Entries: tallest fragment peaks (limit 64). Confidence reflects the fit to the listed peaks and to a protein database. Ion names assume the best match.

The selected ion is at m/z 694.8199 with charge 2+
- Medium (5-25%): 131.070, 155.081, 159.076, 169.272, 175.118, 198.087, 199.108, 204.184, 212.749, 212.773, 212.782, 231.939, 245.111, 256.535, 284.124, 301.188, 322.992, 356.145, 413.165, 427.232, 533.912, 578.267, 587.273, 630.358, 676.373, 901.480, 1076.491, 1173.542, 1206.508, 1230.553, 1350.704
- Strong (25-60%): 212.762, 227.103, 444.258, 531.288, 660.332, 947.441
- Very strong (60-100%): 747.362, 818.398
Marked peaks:
m/z 175.12: y1 +R
m/z 444.26: y4 +PTA
m/z 531.29: y5 +S
m/z 660.33: y6 +E
m/z 747.36: y7 +S
m/z 818.40: y8 +A
m/z 947.44: y9 +E
m/z 1076.49: y10 +E
m/z 1173.54: y11 +P
m/z 587.27: y11^2
m/z 1230.55: y12 +G
m/z 159.08: b2 +SA
m/z 427.23: y4-NH3
m/z 578.27: y11-H2O^2
m/z 198.09: b3-H2O
m/z 155.08: internal GP
m/z 199.11: internal PT
m/z 227.10: internal PE
m/z 284.12: internal GPE
m/z 356.15: internal PEE
m/z 413.17: internal GPEE
Putative peptide: SAGPEEASESPTAR, 99%
PTMs: none
Molecular formula: C55H89N17O25
Calculated monoisotopic mass: 1387.6216 Da
From protein: BCL-6 corepressor-like protein 1 (Bcorl1, A2AQH4)
Residues: 1465-1478
Protein's organism: Mus musculus
Residues the ladder does not order: S1-A2, P11-A13

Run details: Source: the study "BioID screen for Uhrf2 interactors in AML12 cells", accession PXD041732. Species sampled: Mus musculus. Sample details: strain: AML12; material: hepatocyte cell line cells; genotype: doxycycline-inducible Uhrf2-BioID; treatment: doxycycline + MG-132; dose: doxycycline 10 ug/ml, MG-132 5 uM; medium: DMEM, 10% FBS, 1% penicillin/streptomycin, 50 uM biotin; extract: streptavidin pull-down of biotinylated proteins. Digest: trypsin. Spectra were acquired on Q Exactive HF.